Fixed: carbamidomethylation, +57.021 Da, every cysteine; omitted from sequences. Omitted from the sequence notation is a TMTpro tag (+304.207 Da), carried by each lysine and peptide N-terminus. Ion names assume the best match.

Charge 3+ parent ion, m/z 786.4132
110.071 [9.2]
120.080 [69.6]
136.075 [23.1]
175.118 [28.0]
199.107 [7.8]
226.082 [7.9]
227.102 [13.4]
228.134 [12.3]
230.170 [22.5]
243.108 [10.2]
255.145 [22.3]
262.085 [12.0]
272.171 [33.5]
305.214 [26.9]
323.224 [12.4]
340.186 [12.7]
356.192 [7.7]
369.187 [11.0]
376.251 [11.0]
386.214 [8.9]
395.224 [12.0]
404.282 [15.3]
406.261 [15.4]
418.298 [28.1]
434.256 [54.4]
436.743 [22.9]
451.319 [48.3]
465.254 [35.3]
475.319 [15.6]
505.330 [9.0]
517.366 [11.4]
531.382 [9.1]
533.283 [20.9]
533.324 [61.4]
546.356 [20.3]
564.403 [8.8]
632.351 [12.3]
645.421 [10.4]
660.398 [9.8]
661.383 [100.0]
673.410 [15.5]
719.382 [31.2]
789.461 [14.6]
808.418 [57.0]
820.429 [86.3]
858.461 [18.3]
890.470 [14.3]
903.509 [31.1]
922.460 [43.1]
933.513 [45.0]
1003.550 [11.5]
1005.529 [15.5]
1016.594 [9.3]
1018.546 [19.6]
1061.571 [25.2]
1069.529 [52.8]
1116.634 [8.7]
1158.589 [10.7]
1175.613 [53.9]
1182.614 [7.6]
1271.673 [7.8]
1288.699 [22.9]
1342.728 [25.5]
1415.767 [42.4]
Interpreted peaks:
175.12 y1+ +R
272.17 y2+ +P
386.21 y3+ +N
533.28 y4+ +F
632.35 y5+ +V
719.38 y6+ +S
820.43 y7+ +T
933.51 y8+ +L
1061.57 y9+ +Q
1175.61 y10+ +N
1288.70 y11+ +L
434.26 b1+ +E
533.32 b2+ +V
661.38 b3+ +Q
808.42 b4+ +M[+15.9949]
922.46 b5+ +N
1069.53 b6+ +F
1182.61 b7+ +L
255.15 y2-NH3+
369.19 y3-NH3+
1158.59 y10-NH3+
1271.67 y11-NH3+
858.46 b5-CH4SO+
1005.53 b6-CH4SO+
406.26 a1+
505.33 a2+
228.13 VQ internal
243.11 NQ internal
262.09 M[+15.9949]N internal
356.19 LNQ internal
120.08 Imm-F
305.21 cleaved tag
Peptide: EVQM[+15.9949]NFLNQLTSVFNPR - 0.99
Modified residues: oxidation on M4
Chemical formula: C98[13C]7H166N26[15N]2O31S
Monoisotopic mass: 2356.2170 Da
Precursor mass error: +0.3 ppm
From protein: E3 ubiquitin-protein ligase UBR4 (Ubr4, A2AN08)
Organism: Mus musculus
Precursor neutral mass: 2356.218 Da

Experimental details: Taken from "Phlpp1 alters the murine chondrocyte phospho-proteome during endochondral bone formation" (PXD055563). Sampled organism(s): Mus musculus. Experimental condition: material: chondrocytes; extract: total protein (unenriched); fraction: 09. Cleaved with trypsin. Spectra from Orbitrap Fusion Lumos.